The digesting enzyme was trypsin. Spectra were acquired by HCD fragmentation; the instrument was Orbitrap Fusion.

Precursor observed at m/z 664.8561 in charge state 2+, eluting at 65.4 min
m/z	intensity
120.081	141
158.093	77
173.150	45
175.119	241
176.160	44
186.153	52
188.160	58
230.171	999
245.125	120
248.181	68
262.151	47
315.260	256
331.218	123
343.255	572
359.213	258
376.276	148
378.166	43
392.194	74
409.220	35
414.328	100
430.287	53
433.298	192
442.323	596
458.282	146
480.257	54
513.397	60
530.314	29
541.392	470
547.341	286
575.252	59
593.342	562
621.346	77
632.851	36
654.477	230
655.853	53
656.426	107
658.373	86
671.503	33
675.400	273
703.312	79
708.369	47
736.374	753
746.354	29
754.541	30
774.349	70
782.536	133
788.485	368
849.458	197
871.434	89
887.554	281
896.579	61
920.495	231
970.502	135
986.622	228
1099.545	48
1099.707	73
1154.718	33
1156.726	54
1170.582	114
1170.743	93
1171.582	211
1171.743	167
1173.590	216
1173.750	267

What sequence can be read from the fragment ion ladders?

From precursor m/z 664.8561 and charge 2+, the neutral mass comes to 1327.698 Da.

The y-ion series, read from the C-terminus, with a start of 19.018 (water plus a proton):
y1 175.119: +156.101 = R
y2 262.151: +87.032 = S
y3 409.220: +147.069 = F
y4 480.257: +71.037 = A
y5 593.342: +113.085 = L/I
y6 708.369: +115.027 = D
y7 871.434: +163.065 = Y
y8 970.502: +99.068 = V
Final y -> MH+: 358.20 = E with the terminal +229.16

b ions in order from the N-terminus, measured from a proton (1.007):
b1 359.213: +358.206 = E with the terminal +229.16
b2 458.282: +99.069 = V
b3 621.346: +163.064 = Y
b4 736.374: +115.028 = D
b5 849.458: +113.084 = L/I
b6 920.495: +71.037 = A
Between the last b ion and the whole peptide (MH+ - H2O): 390.20 = an unread stretch

The match is the peptide (+229.16)-EVYDIAFSR. Its calculated mass is 1327.698 Da. Note that the steps do not separate L from I.

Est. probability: 99%
Fragment annotation: {"y1": 175.119, "y2": 262.151, "y3": 409.220, "y4": 480.257, "y5": 593.342, "y6": 708.369, "y7": 871.434, "y8": 970.502, "b1": 359.213, "b2": 458.282, "b3": 621.346, "b4": 736.374, "b5": 849.458, "b6": 920.495, "y1-NH3": 158.093, "y2-NH3": 245.125, "y3-NH3": 392.194, "a1": 331.218, "a2": 430.287, "prec-H2O^2": 655.853, "int. VYD": 378.166, "immonium F": 120.081, "whole tag": 230.171}